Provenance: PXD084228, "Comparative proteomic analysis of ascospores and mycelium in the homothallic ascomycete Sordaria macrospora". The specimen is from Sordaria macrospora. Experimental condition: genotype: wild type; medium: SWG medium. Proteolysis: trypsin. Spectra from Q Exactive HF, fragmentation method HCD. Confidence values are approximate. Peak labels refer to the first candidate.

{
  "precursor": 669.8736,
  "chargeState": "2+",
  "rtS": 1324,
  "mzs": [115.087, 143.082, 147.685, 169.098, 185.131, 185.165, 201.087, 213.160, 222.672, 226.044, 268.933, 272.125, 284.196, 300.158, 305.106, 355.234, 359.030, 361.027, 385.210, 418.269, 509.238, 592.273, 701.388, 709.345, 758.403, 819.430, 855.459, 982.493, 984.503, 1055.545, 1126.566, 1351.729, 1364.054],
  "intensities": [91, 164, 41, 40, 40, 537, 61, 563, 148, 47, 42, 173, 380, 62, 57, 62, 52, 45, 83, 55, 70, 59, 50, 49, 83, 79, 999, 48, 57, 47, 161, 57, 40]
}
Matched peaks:
115.087  int. AA-28
143.082  int. AA
185.165  a2
201.087  int. AE
213.160  b2
272.125  int. AAE
284.196  b3
355.234  b4
385.210  int. LAAE
418.269  y4
509.238  int. PGGPEA
701.388  y7
758.403  y8
855.459  y9
984.503  y10
1055.545  y11
1126.566  y12
Top hit: VLAAEPGGPEATVK
Match confidence: 0.90
Close rivals: none in contention
Chemical formula: C59H99N15O20
Monoisotopic mass: 1337.7191 Da
Precursor error: +10.1 ppm
Protein match: thioredoxin-dependent peroxiredoxin (SMACR_05546, A0A8S8ZXN1)
Species: Sordaria macrospora
Neutral mass: 1337.733 Da